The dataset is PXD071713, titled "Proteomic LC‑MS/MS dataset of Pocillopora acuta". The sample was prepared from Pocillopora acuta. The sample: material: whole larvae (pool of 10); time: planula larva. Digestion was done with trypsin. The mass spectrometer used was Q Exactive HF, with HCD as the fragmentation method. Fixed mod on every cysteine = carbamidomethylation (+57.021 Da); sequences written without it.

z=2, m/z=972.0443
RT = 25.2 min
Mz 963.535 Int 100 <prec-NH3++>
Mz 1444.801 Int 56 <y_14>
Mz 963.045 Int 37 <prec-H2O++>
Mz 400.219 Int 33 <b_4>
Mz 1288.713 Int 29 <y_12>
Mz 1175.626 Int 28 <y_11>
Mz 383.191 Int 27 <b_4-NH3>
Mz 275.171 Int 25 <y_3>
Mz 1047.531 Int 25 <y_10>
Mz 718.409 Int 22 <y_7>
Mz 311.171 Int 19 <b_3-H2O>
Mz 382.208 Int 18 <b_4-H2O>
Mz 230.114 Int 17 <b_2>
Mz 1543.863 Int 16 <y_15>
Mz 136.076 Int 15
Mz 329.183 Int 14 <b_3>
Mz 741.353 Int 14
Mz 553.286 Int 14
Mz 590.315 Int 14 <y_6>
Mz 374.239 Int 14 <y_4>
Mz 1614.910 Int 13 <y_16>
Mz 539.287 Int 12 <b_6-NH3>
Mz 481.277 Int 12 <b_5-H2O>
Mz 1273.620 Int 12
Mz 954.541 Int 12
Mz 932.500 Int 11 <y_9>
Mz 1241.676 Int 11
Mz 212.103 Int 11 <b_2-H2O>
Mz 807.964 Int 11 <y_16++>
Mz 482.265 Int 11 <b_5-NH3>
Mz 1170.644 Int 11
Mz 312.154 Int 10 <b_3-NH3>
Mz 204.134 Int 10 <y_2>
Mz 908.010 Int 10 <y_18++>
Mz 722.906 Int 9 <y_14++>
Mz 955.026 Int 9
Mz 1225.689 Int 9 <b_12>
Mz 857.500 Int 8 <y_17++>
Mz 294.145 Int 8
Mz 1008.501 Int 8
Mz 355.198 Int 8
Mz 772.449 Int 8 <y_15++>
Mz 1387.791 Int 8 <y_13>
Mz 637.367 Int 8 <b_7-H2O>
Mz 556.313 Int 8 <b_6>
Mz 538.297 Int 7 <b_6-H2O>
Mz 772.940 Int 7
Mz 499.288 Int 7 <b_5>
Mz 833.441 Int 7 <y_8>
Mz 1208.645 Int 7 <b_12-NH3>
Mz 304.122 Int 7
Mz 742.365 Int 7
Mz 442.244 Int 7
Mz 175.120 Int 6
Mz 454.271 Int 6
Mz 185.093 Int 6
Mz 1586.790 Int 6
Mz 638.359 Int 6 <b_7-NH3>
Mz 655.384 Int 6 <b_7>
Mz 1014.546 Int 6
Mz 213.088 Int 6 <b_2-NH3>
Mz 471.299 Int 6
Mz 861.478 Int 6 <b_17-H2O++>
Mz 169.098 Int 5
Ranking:
1. QTVAVGVIKDVDKSEVAGK [99%]
Modified residues: none
Calculated monoisotopic mass: 1942.0735 Da
Precursor error: +0.3 ppm
Explained intensity: 79%
Backbone bonds with an ion: 16 of 18
Observed mass: 1942.074 Da